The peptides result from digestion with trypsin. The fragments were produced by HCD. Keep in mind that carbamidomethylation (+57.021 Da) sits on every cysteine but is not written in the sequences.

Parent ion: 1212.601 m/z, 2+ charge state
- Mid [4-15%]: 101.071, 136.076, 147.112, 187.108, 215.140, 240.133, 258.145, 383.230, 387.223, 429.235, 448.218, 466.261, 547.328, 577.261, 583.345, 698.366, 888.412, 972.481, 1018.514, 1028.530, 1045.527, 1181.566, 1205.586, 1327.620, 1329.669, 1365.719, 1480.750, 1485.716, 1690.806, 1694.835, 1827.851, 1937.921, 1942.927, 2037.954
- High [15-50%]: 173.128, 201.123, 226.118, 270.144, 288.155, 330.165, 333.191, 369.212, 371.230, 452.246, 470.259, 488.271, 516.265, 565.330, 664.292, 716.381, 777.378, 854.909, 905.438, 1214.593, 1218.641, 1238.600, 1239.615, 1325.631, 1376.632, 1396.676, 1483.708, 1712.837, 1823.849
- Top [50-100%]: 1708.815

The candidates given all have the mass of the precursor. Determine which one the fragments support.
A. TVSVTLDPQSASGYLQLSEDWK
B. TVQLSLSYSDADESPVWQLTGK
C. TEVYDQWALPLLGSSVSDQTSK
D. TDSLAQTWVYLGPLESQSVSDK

Option A: TVSVTLDPQSASGYLQLSEDWK.

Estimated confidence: 99%
Peak annotations: 101.071 Q immonium | 136.076 Y immonium | 147.112 y1 | 173.128 a2 | 187.108 int(VS) | 201.123 b2 | 215.140 int(TL) | 226.118 int(PQ) | 270.144 b3-H2O | 288.155 b3 | 330.165 int(TLD) | 333.191 y2 | 369.212 b4-H2O | 387.223 b4 | 429.235 int(VTLD) | 448.218 y3 | 470.259 b5-H2O | 488.271 b5 | 577.261 y4 | 583.345 b6-H2O | 664.292 y5 | 698.366 b7-H2O | 716.381 b7 | 777.378 y6 | 854.909 y15++ | 888.412 y7-NH3 | 905.438 y7 | 1018.514 y8 | 1028.530 b10 | 1238.600 y10 | 1325.631 y11 | 1396.676 y12 | 1483.708 y13 | 1690.806 y15-H2O | 1708.815 y15 | 1823.849 y16 | 2037.954 y18